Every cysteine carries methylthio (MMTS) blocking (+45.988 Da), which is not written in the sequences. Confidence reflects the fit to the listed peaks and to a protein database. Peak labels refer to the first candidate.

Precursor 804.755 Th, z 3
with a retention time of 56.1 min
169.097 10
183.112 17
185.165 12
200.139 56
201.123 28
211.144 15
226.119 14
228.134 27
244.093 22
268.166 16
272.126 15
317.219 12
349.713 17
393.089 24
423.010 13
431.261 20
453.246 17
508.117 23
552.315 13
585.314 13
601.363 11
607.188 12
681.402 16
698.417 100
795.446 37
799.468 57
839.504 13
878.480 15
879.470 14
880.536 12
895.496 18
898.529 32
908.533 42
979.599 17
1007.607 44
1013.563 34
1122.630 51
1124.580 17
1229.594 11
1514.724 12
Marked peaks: y(7) at 698.417; y(8) at 799.468; a(2) at 200.139; b(10) at 1122.630; b(9) at 1007.607; b(8) at 908.533; b(7) at 795.446; y(10) at 1013.563; y(9) at 898.529; int. LS at 201.123; b(2) at 228.134; int. DCQ at 393.089; int. DCQD at 508.117; int. QD at 244.093; y(4) at 431.261; int. PAVNA at 453.246; y(7)^2 at 349.713; y(11)-NH3 at 1124.580; int. LS-H2O at 183.112; a(9) at 979.599; y(7)-NH3 at 681.402; int. PAV at 268.166; int. PI at 211.144; int. PAVNAV at 552.315; b(5) at 585.314; y(3) at 317.219; b(13) at 1514.724; y(9)-H2O at 880.536; y(6) at 601.363; int. PA at 169.097
Likeliest peptide: NLSNRPILVDCQDVTPAVNAVK
Conf.: confident
PTMs: only the fixed ones; Explained intensity: 85%; Taxon: Diaphorina citri; Order taken from the database: N1-L2, S3-R5, P6-I7, C11-Q12, A17-V18, A20-K22

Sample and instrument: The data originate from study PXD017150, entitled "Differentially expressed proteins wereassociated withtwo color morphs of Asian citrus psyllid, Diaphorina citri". Sample species: Diaphorina citri. The study compares protein profiles of blue and non-blue (gray and yellow) color morphs of the Asian citrus psyllid, which differ in flight capacity and in how efficiently they transmit the Huanglongbing-associated bacterium. It also asks how infection with that bacterium changes the abundance of immunity-related proteins in each morph. The protease here was trypsin. The spectra were recorded on Q Exactive.